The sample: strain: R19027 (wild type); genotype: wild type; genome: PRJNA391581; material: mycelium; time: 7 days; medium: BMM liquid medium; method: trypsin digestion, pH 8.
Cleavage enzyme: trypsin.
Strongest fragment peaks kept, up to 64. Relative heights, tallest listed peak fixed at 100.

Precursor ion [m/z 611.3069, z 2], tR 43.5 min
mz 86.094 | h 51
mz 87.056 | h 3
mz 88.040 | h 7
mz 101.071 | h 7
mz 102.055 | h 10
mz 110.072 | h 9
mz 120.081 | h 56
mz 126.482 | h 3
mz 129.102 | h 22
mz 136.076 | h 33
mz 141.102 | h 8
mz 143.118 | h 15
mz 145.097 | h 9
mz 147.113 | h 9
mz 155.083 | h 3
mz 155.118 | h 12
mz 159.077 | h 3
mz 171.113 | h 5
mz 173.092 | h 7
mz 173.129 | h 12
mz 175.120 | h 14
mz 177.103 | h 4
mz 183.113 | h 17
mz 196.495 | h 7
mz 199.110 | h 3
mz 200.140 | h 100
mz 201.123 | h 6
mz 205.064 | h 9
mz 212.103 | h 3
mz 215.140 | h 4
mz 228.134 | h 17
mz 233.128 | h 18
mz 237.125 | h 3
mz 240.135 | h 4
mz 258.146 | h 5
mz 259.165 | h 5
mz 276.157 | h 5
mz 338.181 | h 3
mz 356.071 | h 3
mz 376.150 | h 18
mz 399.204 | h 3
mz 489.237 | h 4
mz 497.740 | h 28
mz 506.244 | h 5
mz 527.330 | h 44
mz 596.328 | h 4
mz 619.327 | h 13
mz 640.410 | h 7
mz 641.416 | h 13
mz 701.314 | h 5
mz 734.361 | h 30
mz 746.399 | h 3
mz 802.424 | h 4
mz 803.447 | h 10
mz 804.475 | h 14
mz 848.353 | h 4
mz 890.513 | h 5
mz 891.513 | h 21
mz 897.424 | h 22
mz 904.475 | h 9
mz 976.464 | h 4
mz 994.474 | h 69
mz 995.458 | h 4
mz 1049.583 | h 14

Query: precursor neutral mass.
Result 1220.599 Da; calc: (m/z − 1.00728) × 2.

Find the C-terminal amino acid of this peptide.
Lysine, symbol K.

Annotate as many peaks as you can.
147.11 = y1, 276.16 = y2, 506.24 = y4, 619.33 = y5, 734.36 = y6, 897.42 = y7, 994.47 = y8, 497.74 = y8++, 228.13 = b2, 129.10 = y1-H2O, 258.15 = y2-H2O, 976.46 = y8-H2O, 87.06 = a1, 200.14 = a2, 215.14 = internal-LT, 376.15 = internal-PYD, 489.24 = internal-LPYD, 86.09 = imm. L/I, 88.04 = imm. D, 102.06 = imm. E, 136.08 = imm. Y

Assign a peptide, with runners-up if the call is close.
NLPYDLTEEK
Confidence: very strong, 99%

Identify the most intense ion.
It is a2 at m/z 200.140: the first 2 residues (NL), charge 1+, minus CO.